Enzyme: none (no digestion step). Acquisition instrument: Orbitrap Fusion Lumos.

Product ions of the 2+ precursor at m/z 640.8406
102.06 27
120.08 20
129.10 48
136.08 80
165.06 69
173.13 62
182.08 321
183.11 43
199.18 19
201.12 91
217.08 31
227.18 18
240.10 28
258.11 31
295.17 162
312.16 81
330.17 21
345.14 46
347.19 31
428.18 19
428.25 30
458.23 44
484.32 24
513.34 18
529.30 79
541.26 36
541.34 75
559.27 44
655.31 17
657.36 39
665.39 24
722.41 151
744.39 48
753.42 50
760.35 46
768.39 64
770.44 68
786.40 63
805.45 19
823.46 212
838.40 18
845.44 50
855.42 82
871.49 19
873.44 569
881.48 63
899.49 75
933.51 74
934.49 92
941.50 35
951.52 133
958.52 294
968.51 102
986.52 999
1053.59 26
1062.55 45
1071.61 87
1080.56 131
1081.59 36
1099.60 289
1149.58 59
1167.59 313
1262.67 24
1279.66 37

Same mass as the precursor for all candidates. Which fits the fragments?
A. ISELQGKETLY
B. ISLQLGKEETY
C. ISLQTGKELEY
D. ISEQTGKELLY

ISEQTGKELLY, option D.

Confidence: confident
What each peak is:
ion	m/z
b9	986.52
b8	873.44
y1	182.08
y10	1167.59
a9	958.52
b10	1099.60
y7	823.46
y2	295.17
y6	722.41
y8	951.52
y9	1080.56
b9-18	968.51
y8-17	934.49
b2	201.12
a10	1071.61
b8-18	855.42
b3-18	312.16
immonium Y	136.08
y8-18	933.51
a2	173.13
y10-18	1149.58
a8	845.44
b7	744.39
SEQ internal	345.14
y9-18	1062.55
b4	458.23
b5	559.27
b2-18	183.11
b5-18	541.26
b10-18	1081.59
SE internal	217.08
EQ internal	258.11
GKEL internal	428.25
EQ-18 internal	240.10
immonium E	102.06
KELL internal	484.32
y5	665.39
b3	330.17
LL-28 internal	199.18
y7-18	805.45
LL internal	227.18